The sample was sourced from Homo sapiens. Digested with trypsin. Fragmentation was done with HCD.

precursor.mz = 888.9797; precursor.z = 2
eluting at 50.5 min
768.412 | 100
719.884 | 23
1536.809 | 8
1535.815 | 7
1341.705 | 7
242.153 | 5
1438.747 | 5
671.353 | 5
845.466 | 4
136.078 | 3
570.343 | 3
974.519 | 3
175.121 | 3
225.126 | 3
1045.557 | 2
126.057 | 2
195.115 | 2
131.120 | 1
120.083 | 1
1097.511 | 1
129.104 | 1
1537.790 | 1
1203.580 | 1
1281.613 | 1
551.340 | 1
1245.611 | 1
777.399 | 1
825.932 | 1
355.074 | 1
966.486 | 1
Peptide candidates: {"LQPPPAQAEGAFPNLAR": 0.99}
Modified residues: none; Molecular formula: C80H125N23O23; Share of listed intensity explained: 88%; Backbone bonds with an ion: 8 of 16; Precursor neutral mass: 1775.945 Da; Residues whose order the peaks leave open: L1-Q2, P5-Q7, G10-F12, P13-A16
Peak assignments: y_15++ 768.412; y_14++ 719.884; y_15 iso1 1536.809; y_15 1535.815; y_13 1341.705; b_2 242.153; y_13++ 671.353; y_8 845.466; y_5 570.343; y_9 974.519; y_1 175.121; b_2-NH3 225.126; y_10 1045.557; internal-PP 195.115; immonium F 120.083